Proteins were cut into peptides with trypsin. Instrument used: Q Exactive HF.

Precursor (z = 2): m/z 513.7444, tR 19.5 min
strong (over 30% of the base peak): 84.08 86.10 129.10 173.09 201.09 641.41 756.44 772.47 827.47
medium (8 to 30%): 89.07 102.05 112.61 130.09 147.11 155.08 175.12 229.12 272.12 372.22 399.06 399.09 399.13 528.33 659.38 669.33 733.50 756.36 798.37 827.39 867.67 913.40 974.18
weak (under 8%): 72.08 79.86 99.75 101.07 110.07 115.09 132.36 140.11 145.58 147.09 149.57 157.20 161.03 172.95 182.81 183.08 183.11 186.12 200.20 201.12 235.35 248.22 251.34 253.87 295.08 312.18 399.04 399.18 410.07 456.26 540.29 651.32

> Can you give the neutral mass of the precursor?
M = (m/z − 1.00728) × 2 = 1025.474 Da.

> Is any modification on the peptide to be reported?
No, nothing to report.

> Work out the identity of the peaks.
imm V 72.08
imm L/I 86.10
imm E 102.05
imm H 110.07
y1 175.12
a2 201.12
b2 229.12
y2 312.18
y4 540.29
y5-H2O 651.32
y5 669.33
y6 798.37
y7 913.40

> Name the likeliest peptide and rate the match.
LDEEVEHR
Assignment confidence: 0.99
Looks chimeric with: AEADLRPAGK [z=2] - y1 147.11, b2 201.09, b3 272.12, y4 372.22, y5 528.33, y6 641.41, y7 756.44, y8 827.47